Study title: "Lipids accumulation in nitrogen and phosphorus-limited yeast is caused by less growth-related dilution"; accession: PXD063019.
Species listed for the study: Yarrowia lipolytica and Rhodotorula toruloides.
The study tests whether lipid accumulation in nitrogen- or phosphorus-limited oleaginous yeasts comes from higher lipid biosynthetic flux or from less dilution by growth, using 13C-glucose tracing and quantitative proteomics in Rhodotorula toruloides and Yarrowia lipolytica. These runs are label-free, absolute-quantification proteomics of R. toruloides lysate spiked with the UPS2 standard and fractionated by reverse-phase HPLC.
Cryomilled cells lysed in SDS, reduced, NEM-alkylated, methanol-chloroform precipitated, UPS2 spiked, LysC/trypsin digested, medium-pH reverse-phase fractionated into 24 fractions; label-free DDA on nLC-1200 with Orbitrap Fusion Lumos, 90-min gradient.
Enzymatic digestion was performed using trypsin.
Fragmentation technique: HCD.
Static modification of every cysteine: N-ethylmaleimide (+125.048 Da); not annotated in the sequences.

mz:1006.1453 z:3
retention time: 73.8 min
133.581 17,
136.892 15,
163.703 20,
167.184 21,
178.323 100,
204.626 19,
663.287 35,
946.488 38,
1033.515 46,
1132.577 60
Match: NYVHAGGDEPSWGVGTTGVVSGIIDDGTQK
Confidence: 0.60
Fragment matches: [(663.287, "y6"), (946.488, "y9 +GII"), (1033.515, "y10 +S"), (1132.577, "y11 +V")]